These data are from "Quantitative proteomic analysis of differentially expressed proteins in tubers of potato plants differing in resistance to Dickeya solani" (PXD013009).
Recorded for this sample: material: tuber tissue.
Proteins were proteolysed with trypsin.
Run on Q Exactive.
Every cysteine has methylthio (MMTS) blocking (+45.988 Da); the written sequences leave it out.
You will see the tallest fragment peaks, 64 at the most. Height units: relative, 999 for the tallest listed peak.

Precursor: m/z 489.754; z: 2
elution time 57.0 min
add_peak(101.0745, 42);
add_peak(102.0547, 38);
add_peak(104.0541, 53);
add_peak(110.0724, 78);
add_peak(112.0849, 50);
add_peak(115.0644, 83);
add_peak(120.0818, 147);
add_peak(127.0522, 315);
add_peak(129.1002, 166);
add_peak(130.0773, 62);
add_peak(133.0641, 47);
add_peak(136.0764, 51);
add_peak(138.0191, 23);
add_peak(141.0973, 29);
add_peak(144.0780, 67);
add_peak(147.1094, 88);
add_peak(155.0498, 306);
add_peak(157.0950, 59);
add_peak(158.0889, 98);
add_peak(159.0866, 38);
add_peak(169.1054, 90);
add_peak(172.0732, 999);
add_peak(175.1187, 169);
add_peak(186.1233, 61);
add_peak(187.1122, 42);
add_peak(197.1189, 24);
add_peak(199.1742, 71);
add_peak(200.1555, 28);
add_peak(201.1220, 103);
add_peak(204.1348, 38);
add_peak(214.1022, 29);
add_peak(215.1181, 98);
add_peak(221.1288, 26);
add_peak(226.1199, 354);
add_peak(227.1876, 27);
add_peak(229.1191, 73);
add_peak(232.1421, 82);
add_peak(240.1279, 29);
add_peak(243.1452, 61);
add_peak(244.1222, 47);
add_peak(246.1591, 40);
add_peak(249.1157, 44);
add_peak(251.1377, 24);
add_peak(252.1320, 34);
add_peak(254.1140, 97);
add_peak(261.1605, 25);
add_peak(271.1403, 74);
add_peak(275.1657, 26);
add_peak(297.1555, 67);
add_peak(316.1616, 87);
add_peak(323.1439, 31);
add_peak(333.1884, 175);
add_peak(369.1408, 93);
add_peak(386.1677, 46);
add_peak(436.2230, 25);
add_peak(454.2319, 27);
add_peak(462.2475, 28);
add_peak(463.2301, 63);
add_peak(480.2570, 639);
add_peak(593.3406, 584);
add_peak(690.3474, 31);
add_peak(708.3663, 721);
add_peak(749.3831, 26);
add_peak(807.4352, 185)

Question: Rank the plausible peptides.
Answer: GNVDIFTGR (prob. 99%)

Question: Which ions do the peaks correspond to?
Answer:
y1+: 175.1187
y2+: 232.1421
y3+: 333.1884
y4+: 480.2570
y5+: 593.3406
y6+: 708.3663
y7+: 807.4352
b2+: 172.0732
b3+: 271.1403
b4+: 386.1677
y3-NH3+: 316.1616
y4-H2O+: 462.2475
y4-NH3+: 463.2301
b3-NH3+: 254.1140
b4-NH3+: 369.1408
a2+: 144.0780
a3+: 243.1452
internal-DI-CO: 201.1220
internal-DI: 229.1191
internal-IF: 261.1605
imm F: 120.0818

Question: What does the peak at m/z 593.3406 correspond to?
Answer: The signal at m/z 593.3406 is annotated y5+: the last 5 residues (IFTGR), charge 1+.